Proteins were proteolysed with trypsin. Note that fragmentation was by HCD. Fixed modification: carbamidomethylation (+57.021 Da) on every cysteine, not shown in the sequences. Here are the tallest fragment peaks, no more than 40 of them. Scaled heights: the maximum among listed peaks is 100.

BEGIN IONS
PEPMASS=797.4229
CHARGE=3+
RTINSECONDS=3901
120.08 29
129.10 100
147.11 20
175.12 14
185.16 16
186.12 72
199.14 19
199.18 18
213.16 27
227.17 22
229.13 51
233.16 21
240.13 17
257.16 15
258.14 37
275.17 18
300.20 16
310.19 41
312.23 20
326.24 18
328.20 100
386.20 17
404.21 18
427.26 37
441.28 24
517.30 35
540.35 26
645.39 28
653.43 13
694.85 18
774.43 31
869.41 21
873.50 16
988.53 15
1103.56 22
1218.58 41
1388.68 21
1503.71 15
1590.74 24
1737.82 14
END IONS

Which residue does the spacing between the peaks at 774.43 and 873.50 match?
The difference is 99.07, which corresponds to valine (V), residue mass 99.07.

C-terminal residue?
Lysine (K).

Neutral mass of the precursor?
The expression (m/z − 1.00728) × 3 evaluates to 2389.247 Da.

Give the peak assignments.
imm F (120.08), y1-H2O (129.10), y1 (147.11), internal VL-CO (185.16), internal VV (199.14), internal LL-CO (199.18), internal VL (213.16), internal LL (227.17), b2 (229.13), y2-H2O (257.16), y2-NH3 (258.14), y2 (275.17), a3 (300.20), b3-H2O (310.19), internal VVL (312.23), internal VLL (326.24), b3 (328.20), y3-H2O (386.20), y3 (404.21), b4 (427.26), y4 (517.30), b5 (540.35), y5 (645.39), b6 (653.43), y12²⁺ (694.85), y6 (774.43), y15²⁺ (869.41), y7 (873.50), y8 (988.53), y9 (1103.56), y10 (1218.58), y12 (1388.68), y13 (1503.71), y14 (1590.74), y15 (1737.82)

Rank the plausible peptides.
[Carbamyl]-GKVVLLFSDGLDDDVEKLEQK
How sure: 99%